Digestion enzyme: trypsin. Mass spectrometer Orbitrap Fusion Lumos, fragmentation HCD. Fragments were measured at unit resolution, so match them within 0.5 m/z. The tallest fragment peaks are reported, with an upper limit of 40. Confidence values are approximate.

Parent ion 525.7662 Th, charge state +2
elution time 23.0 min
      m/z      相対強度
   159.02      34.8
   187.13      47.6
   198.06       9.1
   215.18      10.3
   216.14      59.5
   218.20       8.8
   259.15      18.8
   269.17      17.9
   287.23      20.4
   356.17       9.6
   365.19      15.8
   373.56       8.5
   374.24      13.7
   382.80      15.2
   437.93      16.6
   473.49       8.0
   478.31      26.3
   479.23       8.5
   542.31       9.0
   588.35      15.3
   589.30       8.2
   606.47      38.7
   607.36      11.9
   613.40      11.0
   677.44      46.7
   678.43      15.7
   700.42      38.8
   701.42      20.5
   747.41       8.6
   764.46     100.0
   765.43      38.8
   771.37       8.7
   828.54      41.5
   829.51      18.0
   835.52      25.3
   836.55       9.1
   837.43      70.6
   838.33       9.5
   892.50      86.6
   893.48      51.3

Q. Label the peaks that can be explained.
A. 218.20 -> y2 | 365.19 -> y3 | 478.31 -> y4 | 606.47 -> y5 | 677.44 -> y6 | 764.46 -> y7 | 382.80 -> y7++ | 835.52 -> y8 | 892.50 -> y9 | 159.02 -> b2 | 216.14 -> b3 | 287.23 -> b4 | 374.24 -> b5 | 588.35 -> y5-H2O | 747.41 -> y7-NH3 | 473.49 -> y10-H2O++ | 198.06 -> b3-H2O | 269.17 -> b4-H2O | 356.17 -> b5-H2O | 259.15 -> a4 | 479.23 -> y4 M+1 | 607.36 -> y5 M+1 | 678.43 -> y6 M+1 | 765.43 -> y7 M+1 | 836.55 -> y8 M+1 | 893.48 -> y9 M+1

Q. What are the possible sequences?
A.
1. SAGASAQLM[Oxidation]AK | 0.99

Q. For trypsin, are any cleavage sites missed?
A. No, none.